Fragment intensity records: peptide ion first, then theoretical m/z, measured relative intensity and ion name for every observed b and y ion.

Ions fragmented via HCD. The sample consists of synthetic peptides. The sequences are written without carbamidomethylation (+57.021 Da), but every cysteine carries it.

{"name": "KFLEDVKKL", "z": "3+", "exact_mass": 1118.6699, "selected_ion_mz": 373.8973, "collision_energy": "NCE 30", "peak_list": [[132.102, 146, "y1"], [194.650, 22, "y3^2+"], [244.184, 1000, "y4^2+"], [260.197, 371, "y2"], [276.171, 45, "b2"], [366.219, 45, "y6^2+"], [388.292, 517, "y3"], [389.255, 79, "b3"], [422.761, 135, "y7^2+"], [487.360, 90, "y4"], [496.295, 180, "y8^2+"], [518.297, 34, "b4"], [602.387, 112, "y5"], [633.324, 146, "b5"], [731.430, 337, "y6"], [844.514, 56, "y7"]]}

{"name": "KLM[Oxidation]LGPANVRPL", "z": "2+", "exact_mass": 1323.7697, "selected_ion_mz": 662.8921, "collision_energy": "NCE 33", "peak_list": [[132.102, 47, "y1"], [229.155, 200, "y2"], [242.186, 141, "b2"], [383.732, 47, "y7^2+"], [385.256, 106, "y3"], [389.222, 141, "b3"], [468.785, 47, "y9^2+"], [484.324, 59, "y4"], [502.306, 82, "b4"], [542.303, 35, "y10^2+"], [548.818, 141, "b10^2+"], [559.327, 71, "b5"], [597.345, 12, "b11^2+"], [598.367, 71, "y5"], [598.845, 24, "y11^2+"], [669.404, 47, "y6"], [766.457, 635, "y7"], [823.478, 1000, "y8"], [841.460, 24, "b8"], [936.562, 529, "y9"], [940.528, 24, "b9"], [1083.598, 188, "y10"], [1096.630, 12, "b10"], [1196.682, 118, "y11"]]}

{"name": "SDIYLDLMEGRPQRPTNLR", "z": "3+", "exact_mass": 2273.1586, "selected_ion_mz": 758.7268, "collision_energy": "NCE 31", "peak_list": [[175.119, 556, "y1"], [203.066, 365, "b2"], [288.203, 79, "y2"], [316.150, 1000, "b3"], [479.214, 333, "b4"], [491.283, 238, "y8^2+"], [592.298, 111, "b5"], [597.844, 413, "y10^2+"], [600.346, 302, "y5"], [662.366, 111, "y11^2+"], [707.325, 175, "b6"], [727.886, 175, "y12^2+"], [784.428, 349, "y13^2+"], [837.917, 64, "b14^2+"], [841.941, 413, "y14^2+"], [898.483, 286, "y15^2+"], [980.015, 333, "y16^2+"], [1050.531, 79, "b18^2+"]]}

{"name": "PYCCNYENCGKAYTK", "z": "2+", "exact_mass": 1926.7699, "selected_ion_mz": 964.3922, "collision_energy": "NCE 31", "peak_list": [[147.113, 220, "y1"], [248.160, 560, "y2"], [261.123, 620, "b2"], [411.224, 550, "y3"], [421.154, 720, "b3"], [482.261, 650, "y4"], [581.185, 170, "b4"], [610.356, 110, "y5"], [667.377, 320, "y6"], [695.228, 200, "b5"], [754.319, 90, "y12^2+"], [759.284, 280, "b12^2+"], [834.334, 1000, "y13^2+"], [858.291, 190, "b6"], [891.339, 110, "b14^2+"], [915.866, 450, "y14^2+"], [941.451, 510, "y8"], [987.333, 240, "b7"], [1070.494, 590, "y9"], [1101.376, 90, "b8"], [1233.557, 470, "y10"], [1347.600, 380, "y11"], [1507.630, 530, "y12"], [1517.561, 160, "b12"], [1667.661, 400, "y13"], [1680.624, 90, "b13"], [1830.724, 60, "y14"]]}

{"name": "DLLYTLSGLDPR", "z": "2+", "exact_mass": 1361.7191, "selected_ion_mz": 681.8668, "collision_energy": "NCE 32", "peak_list": [[175.119, 30, "y1"], [229.118, 360, "b2"], [272.172, 1000, "y2"], [342.202, 180, "b3"], [387.199, 10, "y3"], [505.266, 20, "b4"], [557.304, 60, "y5"], [606.313, 10, "b5"], [644.336, 150, "y6"], [757.420, 120, "y7"], [858.468, 240, "y8"], [1021.531, 210, "y9"], [1134.615, 40, "y10"]]}

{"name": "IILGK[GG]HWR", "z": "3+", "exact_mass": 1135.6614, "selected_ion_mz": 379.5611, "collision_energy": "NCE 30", "peak_list": [[175.119, 220, "y1"], [227.175, 150, "b2"], [249.632, 40, "y3^2+"], [361.198, 410, "y2"], [370.701, 330, "y4^2+"], [399.212, 550, "y5^2+"], [455.754, 1000, "y6^2+"], [498.257, 460, "y3"], [512.296, 200, "y7^2+"], [740.395, 150, "y4"], [797.417, 690, "y5"], [910.501, 140, "y6"]]}

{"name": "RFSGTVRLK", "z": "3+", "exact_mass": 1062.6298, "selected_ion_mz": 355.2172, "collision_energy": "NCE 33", "peak_list": [[147.113, 640, "y1"], [258.187, 60, "y4^2+"], [260.197, 180, "y2"], [304.177, 730, "b2"], [308.711, 90, "y5^2+"], [337.221, 30, "y6^2+"], [391.209, 570, "b3"], [402.727, 730, "b7^2+"], [416.298, 630, "y3"], [448.230, 1000, "b4"], [459.269, 190, "b8^2+"], [515.366, 1000, "y4"], [549.278, 370, "b5"], [616.414, 360, "y5"], [648.346, 220, "b6"], [673.436, 230, "y6"], [760.468, 110, "y7"]]}

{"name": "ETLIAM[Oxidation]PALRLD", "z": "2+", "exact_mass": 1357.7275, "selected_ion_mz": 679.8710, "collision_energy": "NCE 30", "peak_list": [[134.045, 20, "y1"], [231.098, 160, "b2"], [247.129, 20, "y2"], [342.706, 30, "y6^2+"], [344.182, 280, "b3"], [403.230, 100, "y3"], [416.223, 50, "y7^2+"], [451.742, 20, "y8^2+"], [457.266, 60, "b4"], [508.284, 40, "y9^2+"], [516.314, 50, "y4"], [528.303, 50, "b5"], [564.826, 30, "y10^2+"], [587.351, 20, "y5"], [675.338, 30, "b6"], [684.404, 1000, "y6"], [831.439, 320, "y7"], [902.476, 770, "y8"], [1015.560, 210, "y9"], [1128.645, 40, "y10"]]}

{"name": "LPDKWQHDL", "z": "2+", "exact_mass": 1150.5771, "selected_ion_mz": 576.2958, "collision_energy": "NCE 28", "peak_list": [[211.144, 40, "b2"], [247.129, 30, "y2"], [326.171, 20, "b3"], [384.188, 100, "y3"], [413.714, 20, "y6^2+"], [453.235, 60, "b7^2+"], [454.266, 20, "b4"], [471.227, 40, "y7^2+"], [510.749, 260, "b8^2+"], [512.246, 20, "y4"], [519.754, 1000, "y8^2+"], [640.345, 20, "b5"], [698.326, 90, "y5"], [768.404, 40, "b6"], [826.421, 70, "y6"], [905.463, 30, "b7"], [941.448, 150, "y7"], [1020.490, 10, "b8"], [1038.500, 140, "y8"]]}

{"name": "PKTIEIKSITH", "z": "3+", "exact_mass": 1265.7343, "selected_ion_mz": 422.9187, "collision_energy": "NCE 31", "peak_list": [[156.077, 950, "y1"], [226.155, 320, "b2"], [257.124, 450, "y2"], [285.168, 40, "b5^2+"], [293.171, 190, "y5^2+"], [327.203, 120, "b3"], [341.710, 20, "b6^2+"], [349.713, 370, "y6^2+"], [370.208, 80, "y3"], [414.235, 110, "y7^2+"], [440.287, 70, "b4"], [449.274, 40, "b8^2+"], [457.241, 790, "y4"], [470.777, 140, "y8^2+"], [521.301, 540, "y9^2+"], [556.340, 40, "b10^2+"], [569.329, 330, "b5"], [585.336, 1000, "y5"], [682.413, 150, "b6"], [698.420, 180, "y6"], [827.462, 320, "y7"], [940.546, 70, "y8"], [1041.594, 80, "y9"]]}

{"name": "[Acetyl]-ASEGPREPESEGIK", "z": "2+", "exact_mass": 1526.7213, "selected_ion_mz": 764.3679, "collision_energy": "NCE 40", "peak_list": [[147.113, 1000, "y1"], [201.087, 150, "b2"], [260.197, 190, "y2"], [317.218, 340, "y3"], [330.130, 100, "b3"], [380.198, 20, "y7^2+"], [387.151, 100, "b4"], [446.261, 50, "y4"], [533.293, 100, "y5"], [599.807, 60, "y11^2+"], [640.305, 200, "b6"], [662.336, 10, "y6"], [707.844, 10, "y13^2+"], [759.388, 100, "y7"], [769.348, 260, "b7"], [866.400, 20, "b8"], [888.431, 20, "y8"], [995.443, 320, "b9"], [1082.475, 150, "b10"], [1141.585, 20, "y10"], [1198.606, 40, "y11"], [1211.517, 310, "b11"], [1268.539, 540, "b12"], [1381.623, 20, "b13"]]}